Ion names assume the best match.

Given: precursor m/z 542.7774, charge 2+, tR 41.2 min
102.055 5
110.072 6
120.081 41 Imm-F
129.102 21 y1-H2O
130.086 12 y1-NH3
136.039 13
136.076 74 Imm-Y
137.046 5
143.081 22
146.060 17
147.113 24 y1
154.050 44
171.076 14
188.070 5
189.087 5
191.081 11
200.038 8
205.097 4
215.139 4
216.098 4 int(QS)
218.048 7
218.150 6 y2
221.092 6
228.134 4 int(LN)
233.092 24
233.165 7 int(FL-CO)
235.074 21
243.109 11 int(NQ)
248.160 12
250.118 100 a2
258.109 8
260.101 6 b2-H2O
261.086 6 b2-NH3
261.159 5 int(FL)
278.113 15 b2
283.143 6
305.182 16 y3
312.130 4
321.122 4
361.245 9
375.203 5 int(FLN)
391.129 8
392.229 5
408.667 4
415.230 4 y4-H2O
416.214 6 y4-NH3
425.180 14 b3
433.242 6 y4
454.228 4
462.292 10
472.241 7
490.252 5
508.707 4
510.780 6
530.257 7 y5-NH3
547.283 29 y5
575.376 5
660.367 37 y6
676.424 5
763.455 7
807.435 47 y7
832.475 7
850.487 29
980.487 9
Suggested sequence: NYFLNQSAK
Match probability: 0.99
Not ruled out: -
Modified residues: none
Elemental formula: C49H73N13O15
Explained intensity: 57%

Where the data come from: The sample is from Drosophila melanogaster. enzyme=trypsin. Acquisition: HCD on Q Exactive.